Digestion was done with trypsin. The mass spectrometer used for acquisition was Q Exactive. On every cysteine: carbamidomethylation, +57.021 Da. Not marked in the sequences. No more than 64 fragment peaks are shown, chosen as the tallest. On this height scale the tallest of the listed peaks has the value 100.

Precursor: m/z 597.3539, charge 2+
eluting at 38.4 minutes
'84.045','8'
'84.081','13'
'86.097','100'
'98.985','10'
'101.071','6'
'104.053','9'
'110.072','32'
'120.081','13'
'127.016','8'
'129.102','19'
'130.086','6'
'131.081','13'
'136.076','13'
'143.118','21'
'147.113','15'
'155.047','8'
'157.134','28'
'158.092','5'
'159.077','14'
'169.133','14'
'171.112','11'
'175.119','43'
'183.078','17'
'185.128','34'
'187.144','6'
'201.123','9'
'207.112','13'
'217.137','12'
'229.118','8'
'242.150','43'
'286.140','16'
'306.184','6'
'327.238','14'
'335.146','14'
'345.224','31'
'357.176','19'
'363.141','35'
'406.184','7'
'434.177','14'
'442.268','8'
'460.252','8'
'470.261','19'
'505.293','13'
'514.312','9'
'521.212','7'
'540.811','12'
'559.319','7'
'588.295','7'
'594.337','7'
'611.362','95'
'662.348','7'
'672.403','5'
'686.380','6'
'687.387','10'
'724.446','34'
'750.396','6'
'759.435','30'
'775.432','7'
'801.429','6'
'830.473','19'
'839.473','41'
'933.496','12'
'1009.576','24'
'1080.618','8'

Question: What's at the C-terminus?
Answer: Arginine (R).

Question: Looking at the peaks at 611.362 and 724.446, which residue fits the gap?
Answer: Gap of 113.084 observed, consistent with residue mass 113.084 for leucine or isoleucine (L/I).

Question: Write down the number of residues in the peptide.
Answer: It contains 11 residues.

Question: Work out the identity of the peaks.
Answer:
- 175.119: y1 +R
- 514.312: y4 +PNK
- 611.362: y5 +P
- 306.184: y5(2+)
- 724.446: y6 +L
- 839.473: y7 +D
- 1009.576: y9 +GI
- 505.293: y9(2+)
- 1080.618: y10 +A
- 540.811: y10(2+)
- 185.128: b2 +IA
- 242.150: b3 +G
- 470.261: b5 +ID
- 158.092: y1-17
- 594.337: y5-17
- 759.435: b8-18
- 157.134: a2
- 442.268: a5
- 143.118: int GI-28
- 171.112: int GI
- 201.123: int ID-28
- 229.118: int ID
- 286.140: int GID
- 357.176: int AGID
- 84.081: imm. K-17
- 86.097: imm. L/I

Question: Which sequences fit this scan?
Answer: IAGIDLPPNKR
Posterior probability: 0.99

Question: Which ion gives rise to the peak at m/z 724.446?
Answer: m/z 724.446 is assigned as y6, that is, the last 6 residues (LPPNKR), charge 1+.

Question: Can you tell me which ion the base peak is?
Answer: That peak, m/z 86.097, is imm. L/I: the immonium ion of leucine or isoleucine.